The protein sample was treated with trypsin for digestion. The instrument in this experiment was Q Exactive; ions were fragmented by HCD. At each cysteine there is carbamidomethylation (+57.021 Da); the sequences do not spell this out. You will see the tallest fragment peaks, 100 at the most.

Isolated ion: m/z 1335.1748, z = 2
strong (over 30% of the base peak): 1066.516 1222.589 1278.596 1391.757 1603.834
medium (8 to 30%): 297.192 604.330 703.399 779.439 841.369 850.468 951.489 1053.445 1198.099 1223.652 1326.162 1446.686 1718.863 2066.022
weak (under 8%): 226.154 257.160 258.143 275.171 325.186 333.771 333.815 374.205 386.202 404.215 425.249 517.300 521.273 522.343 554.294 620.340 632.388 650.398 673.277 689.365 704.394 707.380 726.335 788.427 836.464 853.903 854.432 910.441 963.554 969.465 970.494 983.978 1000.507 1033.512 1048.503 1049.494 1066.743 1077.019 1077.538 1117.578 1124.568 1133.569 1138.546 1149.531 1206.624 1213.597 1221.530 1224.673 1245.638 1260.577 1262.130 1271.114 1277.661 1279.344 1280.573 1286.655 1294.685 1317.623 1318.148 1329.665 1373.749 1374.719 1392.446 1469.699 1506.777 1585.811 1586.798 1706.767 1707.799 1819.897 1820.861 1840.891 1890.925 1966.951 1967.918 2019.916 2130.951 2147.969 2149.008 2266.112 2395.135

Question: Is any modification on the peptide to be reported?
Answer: Modifications to report: none.

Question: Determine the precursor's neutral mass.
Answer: In daltons, 2668.335, from (m/z − 1.00728) × 2.

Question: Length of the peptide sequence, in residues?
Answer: 24 amino acid residues.

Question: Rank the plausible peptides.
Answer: PKPAKQEGDDPDPAPYLFVSLEQK
Reliability: confident

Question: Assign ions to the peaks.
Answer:
| m/z | ion |
|---|---|
| 226.154 | b2 |
| 257.160 | y2-H2O |
| 258.143 | y2-NH3 |
| 275.171 | y2 |
| 297.192 | int(KPA) |
| 374.205 | int(PYL) |
| 386.202 | y3-H2O |
| 404.215 | y3 |
| 425.249 | int(PAKQ) |
| 517.300 | y4 |
| 521.273 | int(PYLF) |
| 522.343 | b5 |
| 554.294 | int(PAKQE) |
| 604.330 | y5 |
| 620.340 | int(PYLFV) |
| 632.388 | b6-H2O |
| 650.398 | b6 |
| 689.365 | int(PAPYLF) |
| 703.399 | y6 |
| 707.380 | int(PYLFVS) |
| 779.439 | b7 |
| 836.464 | b8 |
| 850.468 | y7 |
| 853.903 | b16++ |
| 910.441 | b17++ |
| 951.489 | b9 |
| 963.554 | y8 |
| 983.978 | b18++ |
| 1033.512 | b19++ |
| 1048.503 | b10-H2O |
| 1049.494 | b10-NH3 |
| 1066.516 | b10 |
| 1077.019 | b20++ |
| 1124.568 | b21-H2O++ |
| 1133.569 | b21++ |
| 1138.546 | y20++ |
| 1198.099 | b22++ |
| 1206.624 | y10-NH3 |
| 1213.597 | y22-H2O++ |
| 1222.589 | y22++ |
| 1223.652 | y10 |
| 1260.577 | b12-H2O |
| 1262.130 | b23++ |
| 1277.661 | y11-NH3 |
| 1278.596 | b12 |
| 1286.655 | y23++ |
| 1294.685 | y11 |
| 1326.162 | parent-H2O++ |
| 1373.749 | y12-H2O |
| 1374.719 | y12-NH3 |
| 1391.757 | y12 |
| 1446.686 | b14 |
| 1506.777 | y13 |
| 1585.811 | y14-H2O |
| 1586.798 | y14-NH3 |
| 1603.834 | y14 |
| 1718.863 | y15 |
| 1819.897 | b17 |
| 1890.925 | y17 |
| 1966.951 | b18 |
| 2066.022 | b19 |
| 2130.951 | y19-NH3 |
| 2266.112 | b21 |